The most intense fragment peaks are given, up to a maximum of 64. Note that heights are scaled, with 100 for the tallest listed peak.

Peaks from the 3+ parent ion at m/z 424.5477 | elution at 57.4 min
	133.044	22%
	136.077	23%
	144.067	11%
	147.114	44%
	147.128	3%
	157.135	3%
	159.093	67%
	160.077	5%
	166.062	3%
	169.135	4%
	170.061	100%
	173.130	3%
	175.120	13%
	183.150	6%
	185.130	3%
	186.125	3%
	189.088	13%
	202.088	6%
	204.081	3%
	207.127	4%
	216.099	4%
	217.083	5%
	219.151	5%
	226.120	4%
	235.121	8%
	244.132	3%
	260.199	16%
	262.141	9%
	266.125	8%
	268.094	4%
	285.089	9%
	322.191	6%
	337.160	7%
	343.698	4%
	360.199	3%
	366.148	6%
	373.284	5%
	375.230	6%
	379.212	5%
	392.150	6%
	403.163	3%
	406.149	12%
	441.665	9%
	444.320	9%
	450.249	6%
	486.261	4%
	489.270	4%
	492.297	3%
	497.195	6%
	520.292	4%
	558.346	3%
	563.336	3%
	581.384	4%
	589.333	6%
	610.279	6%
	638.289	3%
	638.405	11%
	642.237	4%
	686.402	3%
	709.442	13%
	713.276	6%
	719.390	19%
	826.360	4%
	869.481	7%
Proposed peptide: WDTC(+57.02)AGHAILK (99%)
Modified residues: carbamidomethylation on C4
Formula: C56H86N16O16S
Precursor error: +6.6 ppm
Intensity explained: 36%
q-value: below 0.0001
Source protein: Inositol polyphosphate 1-phosphatase (101745603, A0A8R2AFX3)
Taxon: Bombyx mori
Order taken from the database: W1-T3
Fragment annotation:
ion	m/z
y(1)	147.114
y(2)	260.199
y(3)	373.284
y(4)	444.320
y(5)	581.384
y(6)	638.405
y(7)	709.442
y(8)	869.481
b(3)	403.163
int(AGH)	266.125
int(HAI)	322.191
int(GHAI)	379.212
Imm-C(cam)	133.044
Imm-W	159.093

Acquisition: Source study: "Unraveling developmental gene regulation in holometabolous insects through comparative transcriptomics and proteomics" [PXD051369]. Sample from Bombyx mori. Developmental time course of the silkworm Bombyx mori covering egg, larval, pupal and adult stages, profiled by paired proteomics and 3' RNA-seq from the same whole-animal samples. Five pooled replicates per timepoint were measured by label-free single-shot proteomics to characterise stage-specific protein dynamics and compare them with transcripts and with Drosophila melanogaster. Conditions of this sample: material: whole animal; time: egg, freshly laid (white); stage: egg. The protein sample was treated with trypsin for digestion. Mass spectrometer Orbitrap Exploris 480, fragmentation HCD.